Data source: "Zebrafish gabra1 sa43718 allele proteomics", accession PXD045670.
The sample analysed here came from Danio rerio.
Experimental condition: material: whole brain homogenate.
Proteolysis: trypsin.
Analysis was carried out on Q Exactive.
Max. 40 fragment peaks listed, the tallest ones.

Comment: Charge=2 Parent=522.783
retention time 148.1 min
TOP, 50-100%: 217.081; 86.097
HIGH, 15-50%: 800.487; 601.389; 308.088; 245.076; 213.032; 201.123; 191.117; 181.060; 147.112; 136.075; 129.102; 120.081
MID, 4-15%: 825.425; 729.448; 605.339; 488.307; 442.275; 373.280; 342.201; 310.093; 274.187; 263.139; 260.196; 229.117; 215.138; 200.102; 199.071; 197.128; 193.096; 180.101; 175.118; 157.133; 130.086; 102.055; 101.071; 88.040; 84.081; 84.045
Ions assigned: {"imm E-H2O": 84.045, "imm K-NH3": 84.081, "imm L/I": 86.097, "a1": 88.040, "imm Q": 101.071, "imm E": 102.055, "y1-H2O": 129.102, "y1-NH3": 130.086, "y1": 147.112, "internal-AQ": 200.102, "internal-ID-CO": 201.123, "a2": 217.081, "internal-ID": 229.117, "b2": 245.076, "y2": 260.196, "internal-IDL": 342.201, "y3": 373.280, "y4": 488.307, "y5": 601.389, "y6": 729.448, "y7": 800.487}
First choice: DEAQIDLLK, 0.99
Mods: none; Chemical formula: C45H77N11O17; Monoisotopic mass: 1043.5499 Da; Source protein: Carboxypeptidase A1 (cpa5, Q6PHV5); Location: 32-40; Precursor neutral mass: 1043.551 Da